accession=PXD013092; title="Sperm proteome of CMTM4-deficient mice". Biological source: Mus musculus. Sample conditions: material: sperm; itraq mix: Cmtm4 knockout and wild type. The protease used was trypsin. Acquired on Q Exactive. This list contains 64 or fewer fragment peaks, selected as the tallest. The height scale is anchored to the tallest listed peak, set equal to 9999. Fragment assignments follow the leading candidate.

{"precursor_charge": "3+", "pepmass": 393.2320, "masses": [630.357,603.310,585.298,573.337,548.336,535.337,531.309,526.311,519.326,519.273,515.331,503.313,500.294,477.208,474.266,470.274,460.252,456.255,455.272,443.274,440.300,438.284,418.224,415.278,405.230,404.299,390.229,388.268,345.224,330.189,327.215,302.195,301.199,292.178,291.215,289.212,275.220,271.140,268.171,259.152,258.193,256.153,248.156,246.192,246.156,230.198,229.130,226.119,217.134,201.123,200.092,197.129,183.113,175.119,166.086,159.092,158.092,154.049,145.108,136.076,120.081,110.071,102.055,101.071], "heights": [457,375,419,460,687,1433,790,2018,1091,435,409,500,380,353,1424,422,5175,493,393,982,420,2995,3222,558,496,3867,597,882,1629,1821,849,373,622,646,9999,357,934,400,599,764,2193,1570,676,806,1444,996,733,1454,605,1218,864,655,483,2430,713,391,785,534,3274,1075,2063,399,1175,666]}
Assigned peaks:
| m/z | ion |
|---|---|
| 101.071 | Imm-Q |
| 145.108 | whole tag |
| 230.198 | a1 |
| 258.193 | b1 |
| 291.215 | y1 |
| 390.229 | a2 |
| 404.299 | y2 |
| 418.224 | b2 |
| 503.313 | a3 |
| 519.326 | y3 |
| 531.309 | b3 |
| 630.357 | y4-NH3 |
Likeliest peptide: [iTRAQ4plex]-IC[Carbamidomethyl]LQDIK[iTRAQ4plex], firm, 98%
Calculated monoisotopic mass: 1176.6780 Da
Error: -3.3 ppm
Matched intensity: 35%
Bonds covered: 6 of 6
From protein: Ferritin, mitochondrial (Ftmt, Q9D5H4)
Location: 136-142
Residues whose order the peaks leave open: none